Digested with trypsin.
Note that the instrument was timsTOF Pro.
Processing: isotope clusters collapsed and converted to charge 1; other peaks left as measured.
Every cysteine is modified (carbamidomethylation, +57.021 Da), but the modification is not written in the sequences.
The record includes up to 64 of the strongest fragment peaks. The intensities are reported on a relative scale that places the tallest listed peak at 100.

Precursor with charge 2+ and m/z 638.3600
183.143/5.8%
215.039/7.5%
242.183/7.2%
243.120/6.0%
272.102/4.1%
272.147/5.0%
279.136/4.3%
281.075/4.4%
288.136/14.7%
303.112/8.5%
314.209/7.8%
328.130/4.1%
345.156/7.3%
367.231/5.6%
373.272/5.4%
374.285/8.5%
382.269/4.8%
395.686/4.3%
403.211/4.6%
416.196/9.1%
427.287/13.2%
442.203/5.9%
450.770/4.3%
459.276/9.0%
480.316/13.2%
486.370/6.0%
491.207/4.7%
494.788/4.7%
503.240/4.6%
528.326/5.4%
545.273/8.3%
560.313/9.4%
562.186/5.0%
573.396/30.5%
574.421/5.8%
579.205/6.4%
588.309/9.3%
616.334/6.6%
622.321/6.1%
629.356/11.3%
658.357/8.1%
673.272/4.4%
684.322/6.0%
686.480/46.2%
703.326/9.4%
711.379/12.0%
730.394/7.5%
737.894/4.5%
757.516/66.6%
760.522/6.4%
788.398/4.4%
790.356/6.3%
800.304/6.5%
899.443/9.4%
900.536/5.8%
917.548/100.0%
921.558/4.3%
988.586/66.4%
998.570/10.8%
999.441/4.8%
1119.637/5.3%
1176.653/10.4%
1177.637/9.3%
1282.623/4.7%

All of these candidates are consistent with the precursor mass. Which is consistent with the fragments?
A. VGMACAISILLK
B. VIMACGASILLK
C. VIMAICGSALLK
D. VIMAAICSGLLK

It's A: VGMACAISILLK. Matched b and y ion counts: 14 for A, 5 for B, 2 for C and 1 for D.

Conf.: 99%
Peak labels:
ion	m/z
y8	917.55
y7	757.52
y9	988.59
y6	686.48
y5	573.40
b3	288.14
prec-H2O++	629.36
y11	1176.65
y10++	560.31
b7	703.33
int. ACAI	416.20
y8++	459.28
int. ACA	303.11
int. ISI	314.21
int. CAI	345.16
b8	790.36
y4	486.37
y8-NH3	900.54
y10	1119.64
y9++	494.79
y8-NH3++	450.77